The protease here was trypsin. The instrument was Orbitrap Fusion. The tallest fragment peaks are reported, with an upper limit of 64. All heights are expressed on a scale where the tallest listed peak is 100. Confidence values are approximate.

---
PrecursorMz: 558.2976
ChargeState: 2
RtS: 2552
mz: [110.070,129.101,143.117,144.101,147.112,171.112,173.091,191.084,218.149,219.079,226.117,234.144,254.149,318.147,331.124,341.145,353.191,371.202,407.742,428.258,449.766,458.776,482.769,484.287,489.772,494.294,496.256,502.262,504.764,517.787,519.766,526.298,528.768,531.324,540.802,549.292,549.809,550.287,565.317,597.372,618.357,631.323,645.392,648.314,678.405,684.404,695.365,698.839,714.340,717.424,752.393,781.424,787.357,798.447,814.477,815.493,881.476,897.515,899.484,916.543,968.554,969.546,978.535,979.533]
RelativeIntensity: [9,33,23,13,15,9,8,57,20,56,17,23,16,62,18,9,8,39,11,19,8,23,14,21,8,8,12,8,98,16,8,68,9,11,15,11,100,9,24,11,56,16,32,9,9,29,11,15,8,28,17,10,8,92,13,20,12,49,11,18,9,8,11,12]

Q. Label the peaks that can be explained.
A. 147.112 = y1 +K | 234.144 = y2 +S | 371.202 = y3 +H | 484.287 = y4 +I | 597.372 = y5 +I | 684.404 = y6 +S | 798.447 = y7 +N | 897.515 = y8 +V | 968.554 = y9 +A | 219.079 = b2 +M(ox)A | 318.147 = b3 +V | 129.101 = y1-H2O | 353.191 = y3-H2O | 781.424 = y7-NH3 | 254.149 = b3-CH4SO | 191.084 = a2 | 526.298 = precursor-CH4SO++ | 549.292 = precursor-H2O++ | 110.070 = imm H

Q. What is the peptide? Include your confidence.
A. M(ox)AVNSIIHSK
Confidence: 0.99
Probably co-isolated: AVNKGEDDKVSTALAR, 3+, precursor 558.63. Ions: 171.112 = b2 | 531.324 = y5 | 618.357 = y6 | 714.340 = b7 | 717.424 = y7